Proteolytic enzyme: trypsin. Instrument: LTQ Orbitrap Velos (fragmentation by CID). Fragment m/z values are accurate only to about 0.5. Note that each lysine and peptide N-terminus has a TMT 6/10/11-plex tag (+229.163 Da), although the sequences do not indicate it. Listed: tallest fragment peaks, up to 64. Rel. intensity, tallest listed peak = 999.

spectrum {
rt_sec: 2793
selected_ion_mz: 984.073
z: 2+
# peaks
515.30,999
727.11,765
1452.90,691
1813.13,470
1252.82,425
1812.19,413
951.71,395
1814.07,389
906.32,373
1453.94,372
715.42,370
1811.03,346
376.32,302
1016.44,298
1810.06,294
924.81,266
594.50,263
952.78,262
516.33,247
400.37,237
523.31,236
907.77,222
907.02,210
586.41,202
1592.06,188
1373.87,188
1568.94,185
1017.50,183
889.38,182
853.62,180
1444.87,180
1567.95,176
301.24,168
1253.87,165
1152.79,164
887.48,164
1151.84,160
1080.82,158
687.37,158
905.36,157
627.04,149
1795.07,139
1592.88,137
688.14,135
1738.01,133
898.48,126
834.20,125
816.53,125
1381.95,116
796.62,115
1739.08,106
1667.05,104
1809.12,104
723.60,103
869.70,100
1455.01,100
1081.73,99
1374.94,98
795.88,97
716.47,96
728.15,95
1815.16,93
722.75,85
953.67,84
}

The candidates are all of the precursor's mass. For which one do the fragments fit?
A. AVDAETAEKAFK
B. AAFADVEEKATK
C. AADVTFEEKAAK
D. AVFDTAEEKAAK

Answer A: AVDAETAEKAFK. In terms of matched b and y ions, the counts are 28 for A, 7 for B, 9 for C and 8 for D.

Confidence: 0.99
What each peak is: 301.24 -> b1, 376.32 -> y1, 400.37 -> b2, 515.30 -> b3, 516.33 -> b3 isotope, 523.31 -> y2, 586.41 -> b4, 594.50 -> y3, 627.04 -> y7++, 687.37 -> a5 or b9++, 715.42 -> b5, 716.47 -> b5 isotope, 727.11 -> y9++, 796.62 -> b11++, 816.53 -> b6, 834.20 -> y11++, 887.48 -> b7, 951.71 -> y4, 952.78 -> y4 isotope, 1016.44 -> b8, 1017.50 -> b8 isotope, 1080.82 -> y5, 1081.73 -> y5 isotope, 1151.84 -> y6, 1252.82 -> y7, 1253.87 -> y7 isotope, 1373.87 -> b9, 1374.94 -> b9 isotope, 1381.95 -> y8, 1444.87 -> b10, 1452.90 -> y9, 1453.94 -> y9 isotope, 1567.95 -> y10, 1568.94 -> y10 isotope, 1592.06 -> b11, 1592.88 -> b11 isotope, 1667.05 -> y11